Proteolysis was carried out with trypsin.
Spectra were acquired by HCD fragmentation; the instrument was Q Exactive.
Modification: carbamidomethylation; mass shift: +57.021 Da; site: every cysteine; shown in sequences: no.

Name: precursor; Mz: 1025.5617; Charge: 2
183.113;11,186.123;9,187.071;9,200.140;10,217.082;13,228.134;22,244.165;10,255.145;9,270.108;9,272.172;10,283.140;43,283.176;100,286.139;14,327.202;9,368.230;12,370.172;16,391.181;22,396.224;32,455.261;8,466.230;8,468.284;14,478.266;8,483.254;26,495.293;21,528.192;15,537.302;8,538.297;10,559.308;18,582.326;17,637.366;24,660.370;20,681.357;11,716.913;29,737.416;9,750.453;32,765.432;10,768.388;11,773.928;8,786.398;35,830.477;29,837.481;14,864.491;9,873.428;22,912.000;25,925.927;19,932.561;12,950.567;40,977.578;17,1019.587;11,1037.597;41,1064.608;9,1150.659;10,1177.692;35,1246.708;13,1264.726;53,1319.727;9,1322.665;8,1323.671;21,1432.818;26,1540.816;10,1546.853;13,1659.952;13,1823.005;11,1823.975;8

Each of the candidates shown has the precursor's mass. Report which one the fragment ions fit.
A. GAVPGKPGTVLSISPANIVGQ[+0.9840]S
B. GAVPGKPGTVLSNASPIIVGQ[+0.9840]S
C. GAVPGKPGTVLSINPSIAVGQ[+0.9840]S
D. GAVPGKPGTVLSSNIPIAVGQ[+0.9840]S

A fits best. Looking at matched b and y ions, we get 19 for A, 13 for B, 13 for C and 11 for D.

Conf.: 0.98
Peaks accounted for: 391.181 = y(4), 786.398 = y(8), 873.428 = y(9), 1540.816 = y(16), 1823.005 = y(19), 912.000 = y(19)(2+), 228.134 = b(3), 765.432 = b(9), 864.491 = b(10), 977.578 = b(11), 1064.608 = b(12), 1177.692 = b(13), 1264.726 = b(14), 1432.818 = b(16), 716.913 = b(16)(2+), 1546.853 = b(17), 773.928 = b(17)(2+), 1659.952 = b(18), 830.477 = b(18)(2+), 217.082 = y(2)-18, 768.388 = y(8)-18, 1246.708 = b(14)-18, 200.140 = a(3), 283.140 = internal PAN, 283.176 = internal PGK, 286.139 = internal VGQ[+0.9840], 327.202 = internal NIV, 370.172 = internal SPAN, 396.224 = internal PANI, 468.284 = internal PGTVL, 495.293 = internal PANIV, 538.297 = internal PGKPGT